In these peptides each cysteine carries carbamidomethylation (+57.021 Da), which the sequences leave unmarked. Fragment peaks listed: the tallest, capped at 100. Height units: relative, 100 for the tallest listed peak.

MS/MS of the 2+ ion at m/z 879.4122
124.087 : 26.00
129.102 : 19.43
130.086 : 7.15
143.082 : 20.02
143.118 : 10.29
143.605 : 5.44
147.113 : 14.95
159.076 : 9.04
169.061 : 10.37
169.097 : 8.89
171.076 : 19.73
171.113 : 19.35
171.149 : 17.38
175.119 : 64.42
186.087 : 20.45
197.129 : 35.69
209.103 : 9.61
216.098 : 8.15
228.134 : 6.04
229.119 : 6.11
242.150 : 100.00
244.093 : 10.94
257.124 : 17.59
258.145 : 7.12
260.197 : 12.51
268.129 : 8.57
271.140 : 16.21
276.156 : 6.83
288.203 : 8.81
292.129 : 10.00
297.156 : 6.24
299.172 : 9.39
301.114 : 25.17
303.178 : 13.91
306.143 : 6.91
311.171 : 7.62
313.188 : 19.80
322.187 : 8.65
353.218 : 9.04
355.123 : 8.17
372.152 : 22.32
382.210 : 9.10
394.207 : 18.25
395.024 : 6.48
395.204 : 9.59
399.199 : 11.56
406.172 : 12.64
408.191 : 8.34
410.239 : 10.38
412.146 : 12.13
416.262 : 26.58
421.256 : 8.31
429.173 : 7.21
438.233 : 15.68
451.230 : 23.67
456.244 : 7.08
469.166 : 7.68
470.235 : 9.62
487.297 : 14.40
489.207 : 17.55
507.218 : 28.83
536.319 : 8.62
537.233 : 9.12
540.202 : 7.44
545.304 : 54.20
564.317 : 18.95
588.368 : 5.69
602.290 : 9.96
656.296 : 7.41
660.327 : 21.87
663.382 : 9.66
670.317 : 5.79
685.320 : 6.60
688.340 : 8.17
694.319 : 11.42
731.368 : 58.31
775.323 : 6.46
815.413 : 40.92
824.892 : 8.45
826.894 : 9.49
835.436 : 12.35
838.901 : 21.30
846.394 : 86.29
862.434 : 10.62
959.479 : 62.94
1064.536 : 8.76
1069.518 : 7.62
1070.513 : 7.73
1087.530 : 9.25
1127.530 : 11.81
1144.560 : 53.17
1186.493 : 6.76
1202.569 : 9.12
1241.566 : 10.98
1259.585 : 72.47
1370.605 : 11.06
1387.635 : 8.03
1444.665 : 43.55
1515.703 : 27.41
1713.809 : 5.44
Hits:
  AAVAGQDGQIDADELQR selected as M+1, 90%
PTMs: none | Matched intensity: 55% | Cleavages seen: 15 of 16 | Neutral mass: 1756.810 Da (M+1 peak) | Residues whose order the peaks leave open: none
Marked peaks:
143.082,b2
143.118,int. AV-28
171.113,int. AV
175.119,y1
186.087,int. GQ
216.098,int. QD-28
228.134,int. VAG
229.119,int. ID
242.150,b3
244.093,int. QD
257.124,int. AGQ
299.172,int. GQI
301.114,int. GQD
303.178,y2
313.188,b4
372.152,int. AGQD
416.262,y3
429.173,int. QDGQ
545.304,y4
660.327,y5
670.317,b8
685.320,y12-18^2
731.368,y6
846.394,y7
959.479,y8
1069.518,y9-18
1070.513,y9-17
1087.530,y9
1127.530,y10-17
1144.560,y10
1241.566,y11-18
1259.585,y11
1387.635,y12
1444.665,y13
1515.703,y14

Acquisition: This one is from Homo sapiens. Sample conditions: clinical group: histologically normal; time: fetal; material: placenta; extract: basic reversed-phase peptide fractionation; method: basic reversed-phase fractionation, LTQ Orbitrap Elite; fraction: 04. Fragmentation used: HCD.